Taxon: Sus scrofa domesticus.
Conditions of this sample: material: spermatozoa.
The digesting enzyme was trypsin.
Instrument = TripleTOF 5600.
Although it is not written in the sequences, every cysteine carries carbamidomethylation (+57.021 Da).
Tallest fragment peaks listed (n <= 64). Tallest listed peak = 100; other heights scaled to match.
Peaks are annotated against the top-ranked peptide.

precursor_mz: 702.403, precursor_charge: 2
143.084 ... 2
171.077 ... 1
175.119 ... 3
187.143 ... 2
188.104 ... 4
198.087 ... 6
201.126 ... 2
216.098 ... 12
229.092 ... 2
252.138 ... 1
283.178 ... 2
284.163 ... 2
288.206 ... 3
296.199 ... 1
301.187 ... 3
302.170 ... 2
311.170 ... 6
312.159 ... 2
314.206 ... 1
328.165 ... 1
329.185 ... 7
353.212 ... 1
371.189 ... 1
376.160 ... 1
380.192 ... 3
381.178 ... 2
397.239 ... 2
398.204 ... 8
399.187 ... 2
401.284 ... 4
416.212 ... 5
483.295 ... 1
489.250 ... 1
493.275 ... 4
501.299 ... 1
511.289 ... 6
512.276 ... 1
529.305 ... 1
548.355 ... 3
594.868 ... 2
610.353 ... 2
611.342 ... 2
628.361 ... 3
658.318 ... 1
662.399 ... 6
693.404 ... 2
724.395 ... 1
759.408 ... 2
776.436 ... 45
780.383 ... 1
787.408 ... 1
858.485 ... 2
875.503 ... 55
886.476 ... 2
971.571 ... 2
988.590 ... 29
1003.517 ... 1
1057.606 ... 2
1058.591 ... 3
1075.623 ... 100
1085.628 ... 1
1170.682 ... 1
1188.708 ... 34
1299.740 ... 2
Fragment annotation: 175.119 -> y1+, 288.206 -> y2+, 401.284 -> y3+, 548.355 -> y4+, 662.399 -> y5+, 776.436 -> y6+, 875.503 -> y7+, 988.590 -> y8+, 1075.623 -> y9+, 1188.708 -> y10+, 594.868 -> y10++, 216.098 -> b2+, 329.185 -> b3+, 416.212 -> b4+, 529.305 -> b5+, 628.361 -> b6+, 1003.517 -> b9+, 759.408 -> y6-NH3+, 858.485 -> y7-NH3+, 971.571 -> y8-NH3+, 1057.606 -> y9-H2O+, 1058.591 -> y9-NH3+, 1170.682 -> y10-H2O+, 198.087 -> b2-H2O+, 311.170 -> b3-H2O+, 312.159 -> b3-NH3+, 398.204 -> b4-H2O+, 399.187 -> b4-NH3+, 511.289 -> b5-H2O+, 512.276 -> b5-NH3+, 610.353 -> b6-H2O+, 611.342 -> b6-NH3+, 724.395 -> b7-H2O+, 188.104 -> a2+, 301.187 -> a3+, 501.299 -> a5+, 693.404 -> precursor-H2O++, 229.092 -> internal NN, 296.199 -> internal LSL-H2O, 302.170 -> internal TLS, 314.206 -> internal LSL, 376.160 -> internal NNF
Sequence: NTLSLVNNFIIR
P(correct): 0.99
Could also be: none close
Modified residues: none
Monoisotopic mass: 1402.7932 Da
Explained intensity: 91%
Measured neutral mass: 1402.791 Da
Stretches of unproven order: N1-T2